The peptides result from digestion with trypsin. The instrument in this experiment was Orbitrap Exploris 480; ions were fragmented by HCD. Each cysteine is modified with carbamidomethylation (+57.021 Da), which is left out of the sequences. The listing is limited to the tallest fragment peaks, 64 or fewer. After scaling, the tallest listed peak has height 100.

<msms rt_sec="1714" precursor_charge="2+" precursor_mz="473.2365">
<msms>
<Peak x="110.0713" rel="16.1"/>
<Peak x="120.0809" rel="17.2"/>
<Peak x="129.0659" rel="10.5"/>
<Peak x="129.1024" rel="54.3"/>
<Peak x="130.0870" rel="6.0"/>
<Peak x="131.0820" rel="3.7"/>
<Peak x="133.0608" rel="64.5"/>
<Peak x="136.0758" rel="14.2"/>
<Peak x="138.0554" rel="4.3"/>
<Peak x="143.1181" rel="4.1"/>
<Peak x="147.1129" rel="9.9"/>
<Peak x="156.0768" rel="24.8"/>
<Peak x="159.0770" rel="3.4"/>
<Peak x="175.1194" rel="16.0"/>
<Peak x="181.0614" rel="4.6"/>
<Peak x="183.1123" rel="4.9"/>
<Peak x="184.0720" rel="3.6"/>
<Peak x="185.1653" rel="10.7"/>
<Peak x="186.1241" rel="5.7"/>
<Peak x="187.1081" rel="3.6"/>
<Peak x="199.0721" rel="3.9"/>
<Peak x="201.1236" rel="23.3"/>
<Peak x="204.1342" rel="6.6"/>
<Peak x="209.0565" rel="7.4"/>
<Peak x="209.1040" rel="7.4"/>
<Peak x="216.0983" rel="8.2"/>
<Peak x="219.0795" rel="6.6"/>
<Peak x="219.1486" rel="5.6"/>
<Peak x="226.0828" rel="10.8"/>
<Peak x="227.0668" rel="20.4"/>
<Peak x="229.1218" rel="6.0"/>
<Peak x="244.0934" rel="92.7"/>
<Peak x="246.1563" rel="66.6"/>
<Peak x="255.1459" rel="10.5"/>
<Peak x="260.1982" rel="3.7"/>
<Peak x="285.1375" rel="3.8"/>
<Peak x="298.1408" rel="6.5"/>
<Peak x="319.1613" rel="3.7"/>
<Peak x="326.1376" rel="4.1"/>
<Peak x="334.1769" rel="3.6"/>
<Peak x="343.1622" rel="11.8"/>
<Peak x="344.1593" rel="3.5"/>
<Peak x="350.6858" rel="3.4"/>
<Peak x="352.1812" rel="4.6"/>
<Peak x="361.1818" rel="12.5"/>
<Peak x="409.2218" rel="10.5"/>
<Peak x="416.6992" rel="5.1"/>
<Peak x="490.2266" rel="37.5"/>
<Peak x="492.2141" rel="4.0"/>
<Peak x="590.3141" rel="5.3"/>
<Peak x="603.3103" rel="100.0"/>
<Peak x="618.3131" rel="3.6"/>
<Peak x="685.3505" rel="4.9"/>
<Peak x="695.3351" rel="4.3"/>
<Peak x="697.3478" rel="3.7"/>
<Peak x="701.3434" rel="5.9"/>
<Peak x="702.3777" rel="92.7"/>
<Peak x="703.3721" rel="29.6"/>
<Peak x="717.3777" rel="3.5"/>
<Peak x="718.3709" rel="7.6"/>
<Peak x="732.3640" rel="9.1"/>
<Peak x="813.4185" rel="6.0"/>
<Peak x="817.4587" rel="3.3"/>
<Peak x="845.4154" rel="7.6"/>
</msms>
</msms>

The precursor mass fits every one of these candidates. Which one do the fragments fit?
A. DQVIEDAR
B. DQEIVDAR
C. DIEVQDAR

Best fit: A

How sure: 99%
Annotated peaks:
175.1194  y1
246.1563  y2
361.1818  y3
490.2266  y4
603.3103  y5
702.3777  y6
244.0934  b2
343.1622  b3
344.1593  y3-NH3
685.3505  y6-NH3
813.4185  y7-NH3
226.0828  b2-H2O
227.0668  b2-NH3
326.1376  b3-NH3
216.0983  a2